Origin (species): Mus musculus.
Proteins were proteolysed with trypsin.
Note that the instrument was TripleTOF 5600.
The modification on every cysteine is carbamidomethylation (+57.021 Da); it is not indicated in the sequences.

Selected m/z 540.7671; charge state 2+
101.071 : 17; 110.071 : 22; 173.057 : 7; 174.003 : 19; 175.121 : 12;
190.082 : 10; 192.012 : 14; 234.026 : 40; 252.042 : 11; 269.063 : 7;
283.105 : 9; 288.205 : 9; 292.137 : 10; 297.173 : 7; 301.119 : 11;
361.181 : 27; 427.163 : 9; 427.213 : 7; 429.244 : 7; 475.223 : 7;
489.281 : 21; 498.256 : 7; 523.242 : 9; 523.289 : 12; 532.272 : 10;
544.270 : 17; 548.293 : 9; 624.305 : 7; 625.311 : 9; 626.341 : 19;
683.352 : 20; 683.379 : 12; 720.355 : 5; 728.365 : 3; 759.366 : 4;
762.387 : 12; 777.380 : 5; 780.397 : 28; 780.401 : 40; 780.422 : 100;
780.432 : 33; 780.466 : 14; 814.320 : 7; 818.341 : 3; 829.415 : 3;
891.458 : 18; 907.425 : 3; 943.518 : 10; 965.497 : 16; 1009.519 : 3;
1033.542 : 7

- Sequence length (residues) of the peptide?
  Number of residues: 10.

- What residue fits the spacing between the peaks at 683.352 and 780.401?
  Between the peaks lies a gap of 97.049, matching proline (P), for which the residue mass is 97.053.

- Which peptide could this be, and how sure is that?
  DGQPGHKGER 99%

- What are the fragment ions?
  780.401 [y7] | 361.181 [y3] | 110.071 [imm(H)] | 489.281 [y4] | 683.352 [y6] | 626.341 [y5] | 891.458 [y8-NH3] | 101.071 [imm(Q)] | 965.497 [y9] | 175.121 [y1] | 762.387 [y7-H2O] | 301.119 [b3] | 283.105 [b3-H2O] | 173.057 [b2] | 720.355 [b7] | 777.380 [b8] | 759.366 [b8-H2O]